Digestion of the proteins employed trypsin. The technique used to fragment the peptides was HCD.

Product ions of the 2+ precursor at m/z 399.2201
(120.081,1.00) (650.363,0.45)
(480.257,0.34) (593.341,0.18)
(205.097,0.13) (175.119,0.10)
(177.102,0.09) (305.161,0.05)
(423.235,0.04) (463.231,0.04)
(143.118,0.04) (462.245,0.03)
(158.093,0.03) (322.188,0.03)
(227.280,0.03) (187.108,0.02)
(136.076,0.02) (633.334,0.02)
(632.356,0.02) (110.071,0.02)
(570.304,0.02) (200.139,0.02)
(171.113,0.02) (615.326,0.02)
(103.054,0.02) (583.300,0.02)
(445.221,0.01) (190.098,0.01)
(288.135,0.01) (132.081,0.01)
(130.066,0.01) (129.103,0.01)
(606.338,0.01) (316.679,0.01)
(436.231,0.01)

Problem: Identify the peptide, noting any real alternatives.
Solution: FGLAAYR
P(correct): 95%

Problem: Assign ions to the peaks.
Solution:
m/z 175.119: y1
m/z 480.257: y4
m/z 593.341: y5
m/z 650.363: y6
m/z 205.097: b2
m/z 158.093: y1-NH3
m/z 462.245: y4-H2O
m/z 463.231: y4-NH3
m/z 633.334: y6-NH3
m/z 177.102: a2
m/z 143.118: int. GL-CO
m/z 171.113: int. GL
m/z 120.081: F immonium
m/z 136.076: Y immonium

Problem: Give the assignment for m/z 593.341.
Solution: The peak at m/z 593.341 belongs to y5, i.e. the last 5 residues (LAAYR), charge 1+.

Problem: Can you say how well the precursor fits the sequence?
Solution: A theoretical m/z of 399.2189 puts the error at +3.1 ppm.

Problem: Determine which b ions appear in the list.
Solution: b2.

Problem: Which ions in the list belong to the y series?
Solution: y1, y4, y5 and y6.